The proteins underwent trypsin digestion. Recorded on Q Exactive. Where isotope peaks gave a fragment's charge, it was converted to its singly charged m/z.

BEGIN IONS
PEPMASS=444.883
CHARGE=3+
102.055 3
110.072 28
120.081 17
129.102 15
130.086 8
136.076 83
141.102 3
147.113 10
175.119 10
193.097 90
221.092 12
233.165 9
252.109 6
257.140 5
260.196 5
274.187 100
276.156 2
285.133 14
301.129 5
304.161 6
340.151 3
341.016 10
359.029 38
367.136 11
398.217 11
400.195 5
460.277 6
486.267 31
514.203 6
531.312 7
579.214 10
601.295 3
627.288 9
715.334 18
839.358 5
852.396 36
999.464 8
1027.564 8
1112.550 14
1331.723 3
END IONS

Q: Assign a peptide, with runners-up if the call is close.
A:
* GYLFHNDPDVR, probability 99%

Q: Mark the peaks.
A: immonium H 110.072; immonium F 120.081; immonium Y 136.076; y(1) 175.119; a(2) 193.097; b(2) 221.092; internal-HN 252.109; internal-FH-CO 257.140; y(2) 274.187; internal-FH 285.133; internal-HND 367.136; internal-LFH 398.217; y(4) 486.267; internal-FHND 514.203; y(5) 601.295; y(6) 715.334; y(7) 852.396; y(8) 999.464; y(9) 1112.550